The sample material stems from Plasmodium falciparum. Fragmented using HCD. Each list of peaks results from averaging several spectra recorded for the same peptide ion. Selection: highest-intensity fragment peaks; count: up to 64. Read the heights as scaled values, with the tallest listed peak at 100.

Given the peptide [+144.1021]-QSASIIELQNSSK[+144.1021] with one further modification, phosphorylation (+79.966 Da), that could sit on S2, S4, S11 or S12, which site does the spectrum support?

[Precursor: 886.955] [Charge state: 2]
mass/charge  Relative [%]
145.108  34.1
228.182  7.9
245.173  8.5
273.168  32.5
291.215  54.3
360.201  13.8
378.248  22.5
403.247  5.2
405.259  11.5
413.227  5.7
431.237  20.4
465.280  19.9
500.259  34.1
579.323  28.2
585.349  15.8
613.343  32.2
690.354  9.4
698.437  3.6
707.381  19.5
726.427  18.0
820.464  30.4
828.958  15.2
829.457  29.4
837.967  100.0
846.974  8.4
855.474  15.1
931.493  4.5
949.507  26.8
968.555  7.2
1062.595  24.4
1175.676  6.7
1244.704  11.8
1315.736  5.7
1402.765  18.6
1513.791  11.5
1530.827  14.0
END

Assigned site S4: [+144.1021]-QSAS[+79.9663]IIELQNSSK[+144.1021]. Looking at b2 at 360.201 and b3 at 431.237, the match is with S4, not with S2. For y6 at 820.464, y7 at 949.507 and y8 at 1062.595, S4 gives a match and placement on S11 gives none. With the modification on S4 there is a fit to y6 at 820.464, y7 at 949.507 and y8 at 1062.595; with it on S12 there is not.

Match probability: 99%
Peak identities:
145.108 → cleaved tag
245.173 → a1
273.168 → b1
291.215 → y1
360.201 → b2
378.248 → y2
403.247 → a3
413.227 → b3-H2O
431.237 → b3
465.280 → y3
500.259 → b4-H3PO4
579.323 → y4
613.343 → b5-H3PO4
690.354 → y5-NH3
707.381 → y5
726.427 → b6-H3PO4
820.464 → y6
837.967 → parent-H3PO4²⁺
855.474 → b7-H3PO4
931.493 → y7-H2O
949.507 → y7
968.555 → b8-H3PO4
1062.595 → y8
1175.676 → y9
1244.704 → y10-H3PO4
1315.736 → y11-H3PO4
1402.765 → y12-H3PO4